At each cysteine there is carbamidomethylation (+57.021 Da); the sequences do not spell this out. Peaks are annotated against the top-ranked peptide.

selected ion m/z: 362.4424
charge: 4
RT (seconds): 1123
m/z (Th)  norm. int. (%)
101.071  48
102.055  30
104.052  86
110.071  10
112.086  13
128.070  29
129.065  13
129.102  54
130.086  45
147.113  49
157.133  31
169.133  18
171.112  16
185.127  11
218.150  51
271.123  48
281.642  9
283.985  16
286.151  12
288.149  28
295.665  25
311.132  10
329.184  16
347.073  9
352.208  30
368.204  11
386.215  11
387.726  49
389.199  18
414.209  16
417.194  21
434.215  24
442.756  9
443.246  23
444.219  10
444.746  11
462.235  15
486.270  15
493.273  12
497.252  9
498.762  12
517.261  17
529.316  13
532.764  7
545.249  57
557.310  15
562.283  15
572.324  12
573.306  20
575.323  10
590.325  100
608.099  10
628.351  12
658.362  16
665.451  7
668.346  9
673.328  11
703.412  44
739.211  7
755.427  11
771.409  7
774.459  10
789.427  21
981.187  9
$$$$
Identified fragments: y1 at 147.11 | y2 at 218.15 | y5 at 590.33 | y5(2+) at 295.67 | y6 at 703.41 | y6(2+) at 352.21 | y7(2+) at 387.73 | y11(2+) at 658.36 | b2 at 288.15 | b3 at 417.19 | b4 at 545.25 | b11(3+) at 434.22 | y1-18 at 129.10 | y1-17 at 130.09 | y3-18 at 329.18 | y4-17 at 486.27 | y5-17 at 573.31 | y8-18(2+) at 442.76 | y8-17(2+) at 443.25 | b2-17 at 271.12 | a3 at 389.20 | internal-AL-28 at 157.13 | internal-AL at 185.13 | internal-RE at 286.15 | internal-REQ at 414.21 | internal-SREA at 444.22 | immonium Q at 101.07 | immonium E at 102.06 | immonium M at 104.05 | immonium R-17 at 112.09
Sequence: MREQQALSREAK
Conf.: 99%
Alternative assignments: none found
PTMs: none | Chemical formula: C58H103N21O20S | Calculated monoisotopic mass: 1445.7409 Da | Bonds covered: 9 of 11 | Measured neutral mass: 1445.740 Da

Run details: Material from Homo sapiens was analysed. Protein digestion was performed with trypsin. Fragmentation type: HCD.